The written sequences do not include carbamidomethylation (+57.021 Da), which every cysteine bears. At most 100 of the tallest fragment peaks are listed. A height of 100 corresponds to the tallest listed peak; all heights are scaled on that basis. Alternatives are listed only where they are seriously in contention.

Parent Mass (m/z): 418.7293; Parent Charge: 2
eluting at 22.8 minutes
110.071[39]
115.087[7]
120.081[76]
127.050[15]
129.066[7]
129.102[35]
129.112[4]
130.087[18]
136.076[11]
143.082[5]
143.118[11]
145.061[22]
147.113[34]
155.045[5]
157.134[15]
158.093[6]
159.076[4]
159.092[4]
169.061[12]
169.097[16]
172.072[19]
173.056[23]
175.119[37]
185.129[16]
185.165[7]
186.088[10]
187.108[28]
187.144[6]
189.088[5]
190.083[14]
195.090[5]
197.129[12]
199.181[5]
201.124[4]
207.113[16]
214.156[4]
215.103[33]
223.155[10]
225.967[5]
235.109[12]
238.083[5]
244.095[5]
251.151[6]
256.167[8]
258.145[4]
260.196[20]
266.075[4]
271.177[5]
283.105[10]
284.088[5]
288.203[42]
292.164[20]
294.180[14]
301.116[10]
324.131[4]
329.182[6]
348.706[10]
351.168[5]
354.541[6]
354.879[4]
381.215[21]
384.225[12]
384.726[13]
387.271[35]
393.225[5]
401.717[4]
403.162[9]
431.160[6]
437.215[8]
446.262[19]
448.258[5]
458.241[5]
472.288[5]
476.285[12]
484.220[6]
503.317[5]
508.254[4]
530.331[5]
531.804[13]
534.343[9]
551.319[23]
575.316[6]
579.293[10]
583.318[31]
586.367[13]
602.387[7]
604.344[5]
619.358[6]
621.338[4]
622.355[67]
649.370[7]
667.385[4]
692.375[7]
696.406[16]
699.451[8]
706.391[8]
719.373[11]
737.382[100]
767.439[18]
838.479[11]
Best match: VDAGLSFK, 99%
Modified residues: none; Monoisotopic mass: 835.4440 Da; Precursor mass error: +0.1 ppm; Cleavages seen: 6 of 7; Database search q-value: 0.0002; Observed mass: 835.444 Da
Matched peaks:
147.113 y1
294.180 y2
381.215 y3
551.319 y5
622.355 y6
737.382 y7
215.103 b2
129.102 y1-H2O
130.087 y1-NH3
476.285 y4-H2O
604.344 y6-H2O
719.373 y7-H2O
187.108 a2
258.145 a3
244.095 int DAG
329.182 int AGLS
120.081 imm F
Probably mixed in: DGQLAALHGELK (3+), giving b2 173.056, y2 260.196, b3 301.116, y4 446.262, y5 583.318, y6 696.406, y7 767.439, y8 838.479

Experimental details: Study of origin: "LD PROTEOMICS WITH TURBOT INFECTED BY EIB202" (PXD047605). Sample: Scophthalmus maximus. Conditions of this sample: material: liver lipid droplets; time: 48 hours post-injection; treatment: PBS injection (control). For digestion, trypsin was used. Recorded with HCD fragmentation (instrument: Q Exactive HF).